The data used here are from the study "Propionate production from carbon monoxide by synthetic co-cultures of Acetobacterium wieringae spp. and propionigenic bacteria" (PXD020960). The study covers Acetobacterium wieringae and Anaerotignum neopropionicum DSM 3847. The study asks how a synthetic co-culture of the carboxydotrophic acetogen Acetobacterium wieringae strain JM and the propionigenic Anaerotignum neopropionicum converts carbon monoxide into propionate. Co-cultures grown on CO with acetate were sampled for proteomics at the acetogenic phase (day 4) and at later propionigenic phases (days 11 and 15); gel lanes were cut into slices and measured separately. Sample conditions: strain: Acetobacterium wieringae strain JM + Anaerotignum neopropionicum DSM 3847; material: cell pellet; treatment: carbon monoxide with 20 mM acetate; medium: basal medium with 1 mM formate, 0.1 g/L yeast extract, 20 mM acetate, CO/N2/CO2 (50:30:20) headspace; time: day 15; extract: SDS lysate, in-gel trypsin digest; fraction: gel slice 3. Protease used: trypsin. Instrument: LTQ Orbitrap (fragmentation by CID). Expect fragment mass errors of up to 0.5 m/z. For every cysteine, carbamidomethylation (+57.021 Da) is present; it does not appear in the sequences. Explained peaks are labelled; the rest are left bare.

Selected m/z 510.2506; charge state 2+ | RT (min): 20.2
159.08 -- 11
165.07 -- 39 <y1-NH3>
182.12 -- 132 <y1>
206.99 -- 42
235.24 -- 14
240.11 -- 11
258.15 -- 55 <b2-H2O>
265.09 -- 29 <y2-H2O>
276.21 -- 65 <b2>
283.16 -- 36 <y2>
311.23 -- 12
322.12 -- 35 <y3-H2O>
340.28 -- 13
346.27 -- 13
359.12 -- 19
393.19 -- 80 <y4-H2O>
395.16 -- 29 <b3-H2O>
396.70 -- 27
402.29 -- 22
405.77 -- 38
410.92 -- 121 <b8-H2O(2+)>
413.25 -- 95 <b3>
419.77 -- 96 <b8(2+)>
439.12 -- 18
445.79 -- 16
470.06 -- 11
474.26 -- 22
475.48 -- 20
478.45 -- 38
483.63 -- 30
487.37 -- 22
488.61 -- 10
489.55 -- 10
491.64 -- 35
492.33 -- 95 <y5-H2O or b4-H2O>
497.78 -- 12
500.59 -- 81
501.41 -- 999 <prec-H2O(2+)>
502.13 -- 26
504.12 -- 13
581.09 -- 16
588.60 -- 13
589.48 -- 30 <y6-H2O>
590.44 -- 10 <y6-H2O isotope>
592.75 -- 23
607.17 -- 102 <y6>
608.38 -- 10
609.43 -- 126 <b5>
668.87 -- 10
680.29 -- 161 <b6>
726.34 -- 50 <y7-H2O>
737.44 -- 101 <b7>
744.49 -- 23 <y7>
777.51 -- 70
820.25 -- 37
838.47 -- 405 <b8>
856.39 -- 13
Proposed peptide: FQHPVAGTY
Confidence in the match: 0.99
Chemical formula: C48H66N12O13
Precursor mass error: -0.6 ppm
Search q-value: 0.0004
Cleavage: one end was not made by the enzyme
Order taken from the database: F1-Q2, P4-V5